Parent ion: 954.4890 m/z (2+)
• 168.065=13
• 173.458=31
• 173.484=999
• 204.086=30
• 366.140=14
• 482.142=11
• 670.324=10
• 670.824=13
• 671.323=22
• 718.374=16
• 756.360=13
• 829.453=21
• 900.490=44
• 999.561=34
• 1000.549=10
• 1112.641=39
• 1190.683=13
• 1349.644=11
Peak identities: y7 = 829.453, y8 = 900.490, y9 = 999.561, y10 = 1112.641
Possible identities:
  YSSTEEVLVAANEIVQR (prob. 90%)
PTMs: none | Chemical formula: C82H134N22O30 | Share of listed intensity explained: 10% | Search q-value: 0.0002 | Observed mass: 1906.963 Da | Residues the ladder does not order: Y1-V7, A11-R17

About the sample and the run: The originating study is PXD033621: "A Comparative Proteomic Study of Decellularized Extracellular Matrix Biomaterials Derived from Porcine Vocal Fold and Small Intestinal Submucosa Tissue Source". Species sampled: Sus scrofa. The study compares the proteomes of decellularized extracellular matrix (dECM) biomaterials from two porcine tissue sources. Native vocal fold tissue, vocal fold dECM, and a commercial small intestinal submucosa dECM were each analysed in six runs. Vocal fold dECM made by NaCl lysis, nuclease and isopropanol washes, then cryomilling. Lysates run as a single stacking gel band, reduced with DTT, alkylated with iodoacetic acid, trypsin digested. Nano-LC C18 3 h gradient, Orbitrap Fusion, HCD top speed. The sample: material: small intestinal submucosa; treatment: decellularized (commercial). Proteolysis was carried out with trypsin. The measurements were made on Orbitrap Fusion.